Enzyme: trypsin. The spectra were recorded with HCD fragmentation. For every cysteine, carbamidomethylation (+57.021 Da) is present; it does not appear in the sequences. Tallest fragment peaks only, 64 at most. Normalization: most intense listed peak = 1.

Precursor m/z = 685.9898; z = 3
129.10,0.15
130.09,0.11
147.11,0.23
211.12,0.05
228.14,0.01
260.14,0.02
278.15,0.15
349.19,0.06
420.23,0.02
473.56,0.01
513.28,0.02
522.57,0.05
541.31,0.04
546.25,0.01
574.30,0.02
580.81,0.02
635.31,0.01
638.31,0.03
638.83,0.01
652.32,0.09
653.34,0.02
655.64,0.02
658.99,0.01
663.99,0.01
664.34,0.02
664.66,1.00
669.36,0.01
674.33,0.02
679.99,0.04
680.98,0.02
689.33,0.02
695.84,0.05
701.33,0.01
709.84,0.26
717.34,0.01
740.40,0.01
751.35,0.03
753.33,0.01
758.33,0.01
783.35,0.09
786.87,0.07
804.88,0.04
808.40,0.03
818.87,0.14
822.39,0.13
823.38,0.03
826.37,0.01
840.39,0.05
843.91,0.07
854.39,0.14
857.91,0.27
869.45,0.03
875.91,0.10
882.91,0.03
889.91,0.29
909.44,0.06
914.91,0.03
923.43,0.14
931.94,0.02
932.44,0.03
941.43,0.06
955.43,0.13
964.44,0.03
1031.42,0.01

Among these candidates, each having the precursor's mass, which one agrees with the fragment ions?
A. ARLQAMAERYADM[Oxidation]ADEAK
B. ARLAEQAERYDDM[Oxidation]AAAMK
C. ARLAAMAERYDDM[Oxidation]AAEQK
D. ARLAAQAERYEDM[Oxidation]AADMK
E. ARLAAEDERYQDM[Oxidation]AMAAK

The answer is B, ARLAEQAERYDDM[Oxidation]AAAMK. b and y ions matched in the spectrum: 4 for A, 21 for B, 4 for C, 6 for D and 11 for E.

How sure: 0.99
What each peak is: 664.66 = parent-64^3, 889.91 = b16^2, 709.84 = b12^2, 147.11 = y1, 278.15 = y2, 129.10 = y1-18, 854.39 = b15^2, 818.87 = b14^2, 955.43 = b17^2, 130.09 = y1-17, 652.32 = b11^2, 783.35 = b13^2, 349.19 = y3, 211.12 = b2-17, 679.99 = parent-18^3, 541.31 = b5, 882.91 = y16-64^2, 914.91 = y16^2, 869.45 = b8, 574.30 = y6-64, 420.23 = y4, 260.14 = y2-18, 513.28 = b9^2, 689.33 = y7-64, 758.33 = y13^2, 753.33 = y7, 669.36 = b6, 740.40 = b7, 228.14 = b2, 701.33 = b12-17^2, 1031.42 = y9